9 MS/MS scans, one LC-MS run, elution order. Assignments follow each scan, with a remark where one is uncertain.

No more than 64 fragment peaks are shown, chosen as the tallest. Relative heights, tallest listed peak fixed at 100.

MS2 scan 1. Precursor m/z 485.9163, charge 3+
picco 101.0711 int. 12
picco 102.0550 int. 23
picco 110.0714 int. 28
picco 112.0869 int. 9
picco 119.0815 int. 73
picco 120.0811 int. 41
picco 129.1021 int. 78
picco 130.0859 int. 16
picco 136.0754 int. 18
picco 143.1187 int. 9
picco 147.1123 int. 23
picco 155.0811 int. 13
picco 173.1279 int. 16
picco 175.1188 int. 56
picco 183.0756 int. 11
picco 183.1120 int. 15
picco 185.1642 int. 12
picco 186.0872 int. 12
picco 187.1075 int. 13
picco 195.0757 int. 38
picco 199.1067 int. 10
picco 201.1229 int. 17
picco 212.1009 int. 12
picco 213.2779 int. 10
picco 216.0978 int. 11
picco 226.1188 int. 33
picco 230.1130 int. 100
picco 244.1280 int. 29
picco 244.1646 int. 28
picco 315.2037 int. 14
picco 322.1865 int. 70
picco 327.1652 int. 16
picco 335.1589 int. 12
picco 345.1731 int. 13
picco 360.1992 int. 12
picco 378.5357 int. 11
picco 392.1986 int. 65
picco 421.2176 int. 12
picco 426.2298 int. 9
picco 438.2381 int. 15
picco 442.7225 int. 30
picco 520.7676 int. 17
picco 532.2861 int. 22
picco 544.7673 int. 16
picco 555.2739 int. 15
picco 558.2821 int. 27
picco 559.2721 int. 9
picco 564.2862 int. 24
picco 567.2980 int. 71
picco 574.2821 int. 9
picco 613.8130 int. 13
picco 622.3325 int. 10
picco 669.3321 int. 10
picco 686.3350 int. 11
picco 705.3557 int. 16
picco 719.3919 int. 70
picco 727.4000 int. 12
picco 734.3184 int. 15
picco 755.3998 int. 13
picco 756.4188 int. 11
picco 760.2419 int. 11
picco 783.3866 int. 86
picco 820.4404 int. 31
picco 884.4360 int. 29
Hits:
1. TQVSGVTPQHM(ox)VR	very strong, 99%
Modified residues: oxidation on M11; Molecular formula: C60H102N20O20S; Error: -2.0 ppm; Order taken from the database: T1-Q2, G5-V6, M11-V12
Explained peaks: 101.0711 (imm(Q)), 110.0714 (imm(H)), 112.0869 (imm(R-NH3)), 175.1188 (y_1), 212.1009 (b_2-H2O), 226.1188 (internal VSG-H2O), 230.1130 (b_2), 244.1280 (internal VSG), 327.1652 (internal TPQ), 335.1589 (y_5-NH3(2+)), 345.1731 (internal SGVT), 360.1992 (y_6-CH4SO(2+)), 392.1986 (y_6(2+)), 421.2176 (y_3), 426.2298 (internal VTPQ), 442.7225 (y_7(2+)), 520.7676 (y_9(2+)), 532.2861 (y_10-CH4SO(2+)), 555.2739 (b_6-NH3), 558.2821 (y_4), 564.2862 (y_10(2+)), 613.8130 (y_11(2+)), 669.3321 (y_12-NH3(2+)), 686.3350 (y_5), 719.3919 (y_6-CH4SO), 783.3866 (y_6), 820.4404 (y_7-CH4SO), 884.4360 (y_7)

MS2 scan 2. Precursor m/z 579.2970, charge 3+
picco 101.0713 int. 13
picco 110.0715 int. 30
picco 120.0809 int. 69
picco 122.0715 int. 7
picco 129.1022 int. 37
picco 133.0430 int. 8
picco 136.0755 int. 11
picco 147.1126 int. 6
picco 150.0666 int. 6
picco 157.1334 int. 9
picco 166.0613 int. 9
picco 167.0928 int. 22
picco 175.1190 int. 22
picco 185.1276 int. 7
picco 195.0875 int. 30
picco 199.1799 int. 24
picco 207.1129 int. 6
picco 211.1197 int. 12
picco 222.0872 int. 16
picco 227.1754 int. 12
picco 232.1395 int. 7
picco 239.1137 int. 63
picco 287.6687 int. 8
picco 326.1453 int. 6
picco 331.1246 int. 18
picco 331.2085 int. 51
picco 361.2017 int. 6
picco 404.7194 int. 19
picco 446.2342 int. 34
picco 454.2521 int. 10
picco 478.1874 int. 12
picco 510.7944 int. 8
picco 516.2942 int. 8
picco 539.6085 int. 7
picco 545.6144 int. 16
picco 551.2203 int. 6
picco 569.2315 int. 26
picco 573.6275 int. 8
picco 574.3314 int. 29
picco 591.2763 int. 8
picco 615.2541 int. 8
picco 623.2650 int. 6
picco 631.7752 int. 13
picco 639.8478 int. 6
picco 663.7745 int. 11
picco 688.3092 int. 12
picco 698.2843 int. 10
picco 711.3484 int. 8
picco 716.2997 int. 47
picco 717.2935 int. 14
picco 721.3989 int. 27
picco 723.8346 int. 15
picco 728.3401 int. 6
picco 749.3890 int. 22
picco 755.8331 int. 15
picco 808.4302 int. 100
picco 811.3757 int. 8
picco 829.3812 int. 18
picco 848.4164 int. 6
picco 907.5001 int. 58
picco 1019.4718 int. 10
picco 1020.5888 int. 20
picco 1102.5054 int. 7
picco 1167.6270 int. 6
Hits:
1. THSDQFLVSFKDVGR	very strong, 99%
Modified residues: none; Molecular formula: C77H118N22O24; Error: +0.1 ppm; Order taken from the database: D4-Q5
Explained peaks: 101.0713 (imm(Q)), 110.0715 (imm(H)), 120.0809 (imm(F)), 175.1190 (y_1), 211.1197 (a_2), 232.1395 (y_2), 239.1137 (b_2), 287.6687 (y_5(2+)), 326.1453 (b_3), 331.1246 (internal SDQ), 331.2085 (y_3), 361.2017 (y_6(2+)), 404.7194 (y_7(2+)), 446.2342 (y_4), 454.2521 (y_8(2+)), 510.7944 (y_9(2+)), 545.6144 (y_14(3+)), 551.2203 (b_5-H2O), 569.2315 (b_5), 574.3314 (y_5), 639.8478 (y_11-NH3(2+)), 688.3092 (a_6), 698.2843 (b_6-H2O), 716.2997 (b_6), 721.3989 (y_6), 749.3890 (y_13(2+)), 808.4302 (y_7), 811.3757 (b_7-H2O), 829.3812 (b_7), 907.5001 (y_8), 1020.5888 (y_9)

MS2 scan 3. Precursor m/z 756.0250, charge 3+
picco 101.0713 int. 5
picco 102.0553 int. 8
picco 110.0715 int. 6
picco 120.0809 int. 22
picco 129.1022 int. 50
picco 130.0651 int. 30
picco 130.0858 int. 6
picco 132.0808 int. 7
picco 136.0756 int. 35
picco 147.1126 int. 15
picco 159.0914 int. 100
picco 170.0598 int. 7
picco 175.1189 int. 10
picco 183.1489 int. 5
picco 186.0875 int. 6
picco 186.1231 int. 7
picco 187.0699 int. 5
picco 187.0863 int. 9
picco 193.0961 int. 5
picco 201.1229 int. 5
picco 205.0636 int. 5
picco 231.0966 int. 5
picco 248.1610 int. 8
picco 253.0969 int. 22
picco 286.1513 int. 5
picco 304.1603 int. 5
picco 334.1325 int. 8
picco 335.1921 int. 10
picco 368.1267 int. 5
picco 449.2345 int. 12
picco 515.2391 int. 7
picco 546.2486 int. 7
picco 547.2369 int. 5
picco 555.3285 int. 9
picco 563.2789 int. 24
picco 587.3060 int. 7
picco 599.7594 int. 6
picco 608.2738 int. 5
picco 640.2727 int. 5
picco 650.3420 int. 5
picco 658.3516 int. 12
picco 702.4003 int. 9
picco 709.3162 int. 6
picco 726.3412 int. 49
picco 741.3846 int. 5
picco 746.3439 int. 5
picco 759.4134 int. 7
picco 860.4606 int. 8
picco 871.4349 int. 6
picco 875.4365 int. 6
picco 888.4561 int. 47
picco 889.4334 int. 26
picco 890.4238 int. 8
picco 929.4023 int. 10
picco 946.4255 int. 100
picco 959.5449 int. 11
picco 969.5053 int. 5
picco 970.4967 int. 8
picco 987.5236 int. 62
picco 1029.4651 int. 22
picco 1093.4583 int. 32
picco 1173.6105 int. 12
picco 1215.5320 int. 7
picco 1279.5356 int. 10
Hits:
1. KLGAGQFGEVWM(ox)GYYNNSTK	very strong, 99%
Modified residues: oxidation on M12; Molecular formula: C102H148N26O31S; Error: +0.3 ppm; Order taken from the database: K1-Q6, F7-G8, G13-Y14
Explained peaks: 101.0713 (imm(Q)), 102.0553 (imm(E)), 120.0809 (imm(F)), 129.1022 (y_1-H2O), 130.0858 (y_1-NH3), 136.0756 (imm(Y)), 147.1126 (y_1), 159.0914 (imm(W)), 186.0875 (internal GQ), 187.0699 (internal GE), 205.0636 (internal M(ox)G), 248.1610 (y_2), 335.1921 (y_3), 368.1267 (internal M(ox)GY), 449.2345 (y_4), 546.2486 (y_5-NH3), 547.2369 (y_9(2+)), 555.3285 (b_6), 563.2789 (y_5), 587.3060 (b_11(2+)), 608.2738 (y_10-CH4SO(2+)), 640.2727 (y_10(2+)), 709.3162 (y_6-NH3), 726.3412 (y_6), 759.4134 (b_8), 860.4606 (a_9), 871.4349 (b_9-NH3), 888.4561 (b_9), 929.4023 (y_8-NH3), 946.4255 (y_8), 969.5053 (b_10-H2O), 970.4967 (b_10-NH3), 987.5236 (b_10), 1029.4651 (y_9-CH4SO), 1093.4583 (y_9), 1173.6105 (b_11), 1279.5356 (y_10)

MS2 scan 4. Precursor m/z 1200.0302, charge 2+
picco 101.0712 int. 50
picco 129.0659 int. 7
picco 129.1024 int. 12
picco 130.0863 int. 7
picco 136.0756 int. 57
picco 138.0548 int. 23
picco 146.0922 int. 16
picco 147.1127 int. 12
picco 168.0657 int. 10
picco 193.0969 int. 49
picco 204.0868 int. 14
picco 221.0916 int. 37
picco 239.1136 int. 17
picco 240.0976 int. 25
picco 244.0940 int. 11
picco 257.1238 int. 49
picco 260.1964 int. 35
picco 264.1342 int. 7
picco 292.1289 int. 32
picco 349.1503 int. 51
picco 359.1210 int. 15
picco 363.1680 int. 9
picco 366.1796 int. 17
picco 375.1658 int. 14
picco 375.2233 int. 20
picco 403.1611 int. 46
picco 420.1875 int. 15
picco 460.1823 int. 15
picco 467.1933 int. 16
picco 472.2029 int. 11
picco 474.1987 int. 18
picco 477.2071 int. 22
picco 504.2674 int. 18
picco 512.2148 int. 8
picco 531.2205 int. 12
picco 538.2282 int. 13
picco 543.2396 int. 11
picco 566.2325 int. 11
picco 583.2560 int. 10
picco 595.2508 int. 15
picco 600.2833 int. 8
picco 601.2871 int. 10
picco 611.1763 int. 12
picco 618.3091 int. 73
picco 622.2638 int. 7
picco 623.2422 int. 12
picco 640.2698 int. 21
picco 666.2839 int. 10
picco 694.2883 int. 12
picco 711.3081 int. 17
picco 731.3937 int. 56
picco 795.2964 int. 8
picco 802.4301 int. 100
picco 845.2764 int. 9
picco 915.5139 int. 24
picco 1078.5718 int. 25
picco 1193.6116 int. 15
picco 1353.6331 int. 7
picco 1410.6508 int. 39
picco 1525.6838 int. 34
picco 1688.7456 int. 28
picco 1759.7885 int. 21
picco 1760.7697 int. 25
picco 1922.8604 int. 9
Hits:
1. GYQQYAYDGC(cam)DYIALNEDLK	very strong, 99%
Modified residues: carbamidomethylation on C10; Molecular formula: C106H151N25O37S; Error: +1.5 ppm; Order taken from the database: G1-Y2
Explained peaks: 101.0712 (imm(Q)), 129.1024 (y_1-H2O), 130.0863 (y_1-NH3), 136.0756 (imm(Y)), 147.1127 (y_1), 193.0969 (a_2), 221.0916 (b_2), 244.0940 (internal NE), 257.1238 (internal QQ), 260.1964 (y_2), 264.1342 (internal YQ-CO), 292.1289 (internal YQ), 349.1503 (b_3), 359.1210 (internal NED), 363.1680 (internal QYA), 375.2233 (y_3), 420.1875 (internal YQQ), 460.1823 (b_4-NH3), 472.2029 (internal LNED), 477.2071 (b_4), 504.2674 (y_4), 601.2871 (y_5-NH3), 618.3091 (y_5), 622.2638 (b_5-H2O), 623.2422 (b_5-NH3), 640.2698 (b_5), 694.2883 (b_6-NH3), 711.3081 (b_6), 731.3937 (y_6), 802.4301 (y_7), 915.5139 (y_8), 1078.5718 (y_9), 1193.6116 (y_10), 1353.6331 (y_11), 1410.6508 (y_12), 1525.6838 (y_13), 1688.7456 (y_14), 1759.7885 (y_15), 1922.8604 (y_16)

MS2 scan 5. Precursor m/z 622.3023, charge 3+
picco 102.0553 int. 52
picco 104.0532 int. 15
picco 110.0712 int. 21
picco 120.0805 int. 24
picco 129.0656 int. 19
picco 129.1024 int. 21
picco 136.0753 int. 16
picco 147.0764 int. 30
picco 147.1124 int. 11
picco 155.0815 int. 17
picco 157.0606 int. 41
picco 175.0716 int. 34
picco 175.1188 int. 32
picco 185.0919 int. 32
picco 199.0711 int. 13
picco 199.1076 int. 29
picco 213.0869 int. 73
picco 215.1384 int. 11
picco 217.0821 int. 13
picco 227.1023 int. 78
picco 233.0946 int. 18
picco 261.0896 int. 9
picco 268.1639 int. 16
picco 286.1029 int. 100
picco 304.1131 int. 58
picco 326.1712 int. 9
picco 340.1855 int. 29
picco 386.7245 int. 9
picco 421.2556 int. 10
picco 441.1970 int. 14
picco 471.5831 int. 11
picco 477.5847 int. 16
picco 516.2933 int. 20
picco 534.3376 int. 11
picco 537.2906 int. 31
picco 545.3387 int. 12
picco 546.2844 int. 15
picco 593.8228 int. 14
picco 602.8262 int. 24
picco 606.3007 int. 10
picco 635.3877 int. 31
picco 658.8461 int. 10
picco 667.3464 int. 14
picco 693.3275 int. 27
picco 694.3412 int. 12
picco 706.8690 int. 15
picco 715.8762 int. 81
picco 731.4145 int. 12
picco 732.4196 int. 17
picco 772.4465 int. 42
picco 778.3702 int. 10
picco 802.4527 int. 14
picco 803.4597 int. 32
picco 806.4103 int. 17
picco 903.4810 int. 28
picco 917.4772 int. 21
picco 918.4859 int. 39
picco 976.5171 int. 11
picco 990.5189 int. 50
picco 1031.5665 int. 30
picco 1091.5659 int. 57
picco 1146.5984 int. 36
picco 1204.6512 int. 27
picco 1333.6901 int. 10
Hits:
1. SSEMPELTSMHTLFVR	very strong, 99%
Modified residues: none; Molecular formula: C80H129N21O26S2; Error: -0.4 ppm; Order taken from the database: F14-V15
Explained peaks: 102.0553 (imm(E)), 104.0532 (imm(M)), 110.0712 (imm(H)), 120.0805 (imm(F)), 147.0764 (a_2), 157.0606 (b_2-H2O), 175.0716 (b_2), 175.1188 (y_1), 199.0711 (internal SE-H2O), 199.1076 (internal PE-CO), 215.1384 (internal LT), 217.0821 (internal SE), 227.1023 (internal PE), 233.0946 (internal EM-CO), 261.0896 (internal EM), 286.1029 (b_3-H2O), 304.1131 (b_3), 340.1855 (internal PEL), 386.7245 (y_6(2+)), 421.2556 (y_3), 534.3376 (y_4), 546.2844 (y_9(2+)), 593.8228 (y_10-H2O(2+)), 602.8262 (y_10(2+)), 635.3877 (y_5), 667.3464 (y_11(2+)), 706.8690 (y_12-H2O(2+)), 715.8762 (y_12(2+)), 772.4465 (y_6), 903.4810 (y_7), 990.5189 (y_8), 1091.5659 (y_9), 1204.6512 (y_10), 1333.6901 (y_11)

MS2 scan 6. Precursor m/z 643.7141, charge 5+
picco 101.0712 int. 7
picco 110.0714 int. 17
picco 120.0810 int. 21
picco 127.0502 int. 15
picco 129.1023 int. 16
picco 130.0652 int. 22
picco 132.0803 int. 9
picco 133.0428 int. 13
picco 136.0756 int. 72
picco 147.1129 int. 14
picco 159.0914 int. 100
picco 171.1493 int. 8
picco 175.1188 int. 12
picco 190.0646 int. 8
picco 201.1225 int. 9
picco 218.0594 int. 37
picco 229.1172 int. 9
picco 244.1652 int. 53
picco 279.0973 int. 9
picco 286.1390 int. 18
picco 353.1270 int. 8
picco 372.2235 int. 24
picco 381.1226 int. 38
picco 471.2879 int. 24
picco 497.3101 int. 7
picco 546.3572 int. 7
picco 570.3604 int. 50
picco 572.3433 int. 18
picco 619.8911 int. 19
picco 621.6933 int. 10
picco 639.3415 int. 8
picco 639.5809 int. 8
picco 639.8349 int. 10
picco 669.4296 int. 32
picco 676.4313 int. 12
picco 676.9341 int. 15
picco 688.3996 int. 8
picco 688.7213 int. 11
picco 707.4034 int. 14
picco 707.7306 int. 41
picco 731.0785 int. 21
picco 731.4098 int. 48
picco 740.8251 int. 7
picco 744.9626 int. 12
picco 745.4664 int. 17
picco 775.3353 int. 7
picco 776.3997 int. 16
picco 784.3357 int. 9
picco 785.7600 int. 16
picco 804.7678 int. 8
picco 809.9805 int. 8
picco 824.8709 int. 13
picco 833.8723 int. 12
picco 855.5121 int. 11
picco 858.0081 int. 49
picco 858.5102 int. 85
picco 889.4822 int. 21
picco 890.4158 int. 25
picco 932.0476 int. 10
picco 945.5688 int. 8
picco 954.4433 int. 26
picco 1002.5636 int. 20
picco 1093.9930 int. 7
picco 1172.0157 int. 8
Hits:
1. LTHFHMDGAEFGHSVLQYDSSWVVVGAPK	strong, 90%
Modified residues: none; Molecular formula: C147H212N38O42S; Error: -0.0 ppm; Order taken from the database: L1-H13, Y18-S21, G26-A27
Explained peaks: 101.0712 (imm(Q)), 110.0714 (imm(H)), 120.0810 (imm(F)), 129.1023 (y_1-H2O), 136.0756 (imm(Y)), 147.1129 (y_1), 159.0914 (imm(W)), 244.1652 (y_2), 279.0973 (internal YD), 372.2235 (y_4), 471.2879 (y_5), 570.3604 (y_6), 669.4296 (y_7), 740.8251 (b_13(2+)), 775.3353 (b_14-H2O(2+)), 784.3357 (b_14(2+)), 824.8709 (b_15-H2O(2+)), 833.8723 (b_15(2+)), 855.5121 (y_8), 890.4158 (b_16(2+)), 954.4433 (b_17(2+)), 1172.0157 (b_21-NH3(2+))

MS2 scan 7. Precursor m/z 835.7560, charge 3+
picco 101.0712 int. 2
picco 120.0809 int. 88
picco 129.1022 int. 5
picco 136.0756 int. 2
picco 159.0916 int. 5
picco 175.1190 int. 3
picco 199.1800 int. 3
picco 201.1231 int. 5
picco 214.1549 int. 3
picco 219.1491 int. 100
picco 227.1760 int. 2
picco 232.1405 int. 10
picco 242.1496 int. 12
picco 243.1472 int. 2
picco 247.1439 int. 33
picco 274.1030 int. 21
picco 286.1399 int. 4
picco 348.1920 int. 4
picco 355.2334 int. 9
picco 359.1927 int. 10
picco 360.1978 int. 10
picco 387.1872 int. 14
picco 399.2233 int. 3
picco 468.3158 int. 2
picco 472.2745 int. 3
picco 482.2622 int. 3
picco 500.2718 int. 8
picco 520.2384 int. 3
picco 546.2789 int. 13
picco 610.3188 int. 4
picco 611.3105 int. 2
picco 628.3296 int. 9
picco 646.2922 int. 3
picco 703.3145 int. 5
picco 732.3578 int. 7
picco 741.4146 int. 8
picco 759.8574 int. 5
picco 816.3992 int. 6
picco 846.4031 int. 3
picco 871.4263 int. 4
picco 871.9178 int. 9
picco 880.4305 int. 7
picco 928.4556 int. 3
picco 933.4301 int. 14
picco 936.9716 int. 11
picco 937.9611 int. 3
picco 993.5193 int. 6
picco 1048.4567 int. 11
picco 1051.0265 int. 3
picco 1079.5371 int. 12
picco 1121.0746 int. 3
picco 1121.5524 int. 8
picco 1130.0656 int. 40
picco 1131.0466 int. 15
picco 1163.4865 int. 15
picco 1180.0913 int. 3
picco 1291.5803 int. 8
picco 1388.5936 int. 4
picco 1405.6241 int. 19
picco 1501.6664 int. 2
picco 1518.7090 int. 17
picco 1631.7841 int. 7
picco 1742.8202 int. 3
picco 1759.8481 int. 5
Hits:
1. FVTGDIIQIINKDDSNWWQGR	very strong, 99%
Modified residues: none; Molecular formula: C113H169N31O34; Error: +0.5 ppm; Order taken from the database: F1-V2
Explained peaks: 101.0712 (imm(Q)), 120.0809 (imm(F)), 159.0916 (imm(W)), 175.1190 (y_1), 199.1800 (internal II-CO), 201.1231 (internal VT), 214.1549 (internal IQ-CO), 219.1491 (a_2), 227.1760 (internal II), 232.1405 (y_2), 242.1496 (internal IQ), 243.1472 (internal NK), 247.1439 (b_2), 274.1030 (internal TGD), 286.1399 (internal GDI), 348.1920 (b_3), 355.2334 (internal IIQ), 360.1978 (y_3), 387.1872 (internal TGDI), 399.2233 (internal GDII), 468.3158 (internal IIQI), 520.2384 (b_5), 546.2789 (y_4), 646.2922 (y_10(2+)), 703.3145 (y_11(2+)), 732.3578 (y_5), 759.8574 (y_12(2+)), 816.3992 (y_13(2+)), 846.4031 (y_6), 871.4263 (y_14-H2O(2+)), 871.9178 (y_14-NH3(2+)), 880.4305 (y_14(2+)), 928.4556 (y_15-NH3(2+)), 933.4301 (y_7), 936.9716 (y_15(2+)), 993.5193 (y_16(2+)), 1048.4567 (y_8), 1051.0265 (y_17(2+)), 1079.5371 (y_18(2+)), 1121.5524 (y_19-NH3(2+)), 1130.0656 (y_19(2+)), 1163.4865 (y_9), 1291.5803 (y_10), 1388.5936 (y_11-NH3), 1405.6241 (y_11), 1518.7090 (y_12), 1631.7841 (y_13), 1742.8202 (y_14-NH3), 1759.8481 (y_14)

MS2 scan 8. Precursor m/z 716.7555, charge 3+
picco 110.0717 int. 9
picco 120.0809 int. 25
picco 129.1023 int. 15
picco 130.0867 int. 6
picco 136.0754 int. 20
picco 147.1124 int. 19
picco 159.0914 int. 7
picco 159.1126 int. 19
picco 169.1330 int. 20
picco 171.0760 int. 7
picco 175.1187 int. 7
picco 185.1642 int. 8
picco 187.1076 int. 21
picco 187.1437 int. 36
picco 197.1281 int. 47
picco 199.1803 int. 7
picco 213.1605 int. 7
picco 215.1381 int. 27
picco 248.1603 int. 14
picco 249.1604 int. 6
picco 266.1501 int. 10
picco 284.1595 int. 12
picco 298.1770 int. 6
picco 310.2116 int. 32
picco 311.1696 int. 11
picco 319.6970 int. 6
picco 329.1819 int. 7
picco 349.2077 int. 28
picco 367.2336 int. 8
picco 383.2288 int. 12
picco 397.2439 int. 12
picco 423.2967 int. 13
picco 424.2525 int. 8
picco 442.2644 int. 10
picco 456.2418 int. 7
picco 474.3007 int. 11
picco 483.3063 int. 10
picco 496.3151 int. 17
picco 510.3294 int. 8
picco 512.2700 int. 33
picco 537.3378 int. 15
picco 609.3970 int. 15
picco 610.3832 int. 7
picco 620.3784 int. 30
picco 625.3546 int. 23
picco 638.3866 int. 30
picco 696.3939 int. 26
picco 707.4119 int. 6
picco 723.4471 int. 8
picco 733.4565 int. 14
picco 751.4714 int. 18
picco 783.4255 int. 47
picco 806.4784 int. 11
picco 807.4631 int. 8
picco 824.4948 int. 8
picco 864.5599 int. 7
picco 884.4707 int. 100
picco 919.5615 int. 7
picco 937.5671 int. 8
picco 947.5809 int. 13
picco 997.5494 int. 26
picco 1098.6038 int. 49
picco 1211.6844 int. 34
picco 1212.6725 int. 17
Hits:
1. VSPVIINTIITITSALYTTK	very strong, 99%
Modified residues: none; Molecular formula: C99H170N22O30; Error: -0.3 ppm; Order taken from the database: V1-S2
Explained peaks: 129.1023 (y_1-H2O), 130.0867 (y_1-NH3), 136.0754 (imm(Y)), 147.1124 (y_1), 159.1126 (a_2), 169.1330 (internal PV-CO), 185.1642 (internal VI-CO), 187.1076 (b_2), 187.1437 (internal TI-CO), 197.1281 (internal PV), 213.1605 (internal VI), 215.1381 (internal TI), 248.1603 (y_2), 266.1501 (b_3-H2O), 284.1595 (b_3), 310.2116 (internal PVI), 311.1696 (internal INT-H2O), 329.1819 (internal INT), 349.2077 (y_3), 383.2288 (b_4), 397.2439 (internal SPVI), 423.2967 (internal PVII), 442.2644 (internal IINT), 496.3151 (b_5), 512.2700 (y_4), 537.3378 (internal PVIIN), 609.3970 (b_6), 625.3546 (y_5), 638.3866 (internal PVIINT), 696.3939 (y_6), 723.4471 (b_7), 783.4255 (y_7), 806.4784 (b_8-H2O), 807.4631 (b_8-NH3), 824.4948 (b_8), 884.4707 (y_8), 919.5615 (b_9-H2O), 937.5671 (b_9), 997.5494 (y_9), 1098.6038 (y_10), 1211.6844 (y_11)

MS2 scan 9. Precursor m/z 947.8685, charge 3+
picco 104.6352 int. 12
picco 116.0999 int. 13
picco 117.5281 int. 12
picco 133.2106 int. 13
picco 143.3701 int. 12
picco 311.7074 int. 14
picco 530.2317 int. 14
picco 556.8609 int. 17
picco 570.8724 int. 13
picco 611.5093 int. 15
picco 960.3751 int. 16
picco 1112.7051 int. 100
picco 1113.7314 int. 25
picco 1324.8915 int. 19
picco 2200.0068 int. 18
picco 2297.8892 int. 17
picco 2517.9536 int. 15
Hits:
1. GLEADNFAMLGLGDIVIPGIFIALLLR	weak, 60%
Explained peaks: 556.8609 (y_10(2+)), 1112.7051 (y_10), 1324.8915 (y_12)

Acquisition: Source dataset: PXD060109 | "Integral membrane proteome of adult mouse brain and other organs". Species of origin: Mus musculus. Conditions of this sample: genotype: wild type; material: spleen; extract: integral membrane fraction (carbonate-extracted); time: adult. Proteins were subjected to digestion with trypsin.